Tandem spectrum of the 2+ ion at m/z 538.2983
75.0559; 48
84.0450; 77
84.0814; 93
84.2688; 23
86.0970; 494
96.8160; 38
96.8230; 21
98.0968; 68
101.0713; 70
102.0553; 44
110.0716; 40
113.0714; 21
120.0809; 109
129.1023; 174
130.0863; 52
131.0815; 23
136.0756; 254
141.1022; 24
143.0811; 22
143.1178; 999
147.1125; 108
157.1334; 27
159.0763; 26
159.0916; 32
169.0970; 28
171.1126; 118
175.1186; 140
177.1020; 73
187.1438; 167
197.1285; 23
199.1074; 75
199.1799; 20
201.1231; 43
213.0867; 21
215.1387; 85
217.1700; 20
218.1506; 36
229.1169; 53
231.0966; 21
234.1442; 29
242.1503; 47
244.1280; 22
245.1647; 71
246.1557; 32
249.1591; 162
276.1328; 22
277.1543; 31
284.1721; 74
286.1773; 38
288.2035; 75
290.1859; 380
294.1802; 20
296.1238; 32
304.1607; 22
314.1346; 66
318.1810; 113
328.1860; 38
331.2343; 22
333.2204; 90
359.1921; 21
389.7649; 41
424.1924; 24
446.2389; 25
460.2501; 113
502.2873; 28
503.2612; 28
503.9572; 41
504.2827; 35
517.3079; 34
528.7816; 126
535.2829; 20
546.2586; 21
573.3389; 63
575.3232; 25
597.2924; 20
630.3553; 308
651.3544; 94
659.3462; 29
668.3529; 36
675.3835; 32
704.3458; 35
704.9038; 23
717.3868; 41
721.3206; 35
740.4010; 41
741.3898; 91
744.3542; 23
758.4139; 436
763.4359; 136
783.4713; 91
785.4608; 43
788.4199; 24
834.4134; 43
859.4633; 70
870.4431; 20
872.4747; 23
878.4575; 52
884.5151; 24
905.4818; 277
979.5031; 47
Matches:
1) [Carbamidomethyl]-IFQGIGVER (very likely)
Modified residues: carbamidomethylation on the N-terminus | Formula: C48H78N14O14 | Theoretical neutral mass: 1074.5822 Da | Error: -0.1 ppm | Bond coverage: 7 of 8 | Neutral mass: 1074.582 Da | Order taken from the database: G6-V7
Assigned peaks: 143.1178 is a1 | 86.0970 is imm L/I | 758.4139 is y7 | 290.1859 is a2 | 630.3553 is y6 | 905.4818 is y8 | 175.1186 is y1 | 171.1126 is b1 | 318.1810 is b2 | 460.2501 is y4 | 120.0809 is imm F | 741.3898 is y7-NH3 | 84.0450 is imm E-H2O | 101.0713 is imm Q | 573.3389 is y5 | 229.1169 is int VE | 102.0553 is imm E | 201.1231 is int VE-CO | 740.4010 is y7-H2O | 503.2612 is b4 | 446.2389 is b3 | 276.1328 is int FQ | 304.1607 is y2

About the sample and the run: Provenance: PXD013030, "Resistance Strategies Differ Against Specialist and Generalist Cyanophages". Recorded for this sample: organism: Synechococcus; treatment: cyanophage infection. Proteins were cut into peptides with trypsin. Acquired on Q Exactive with HCD.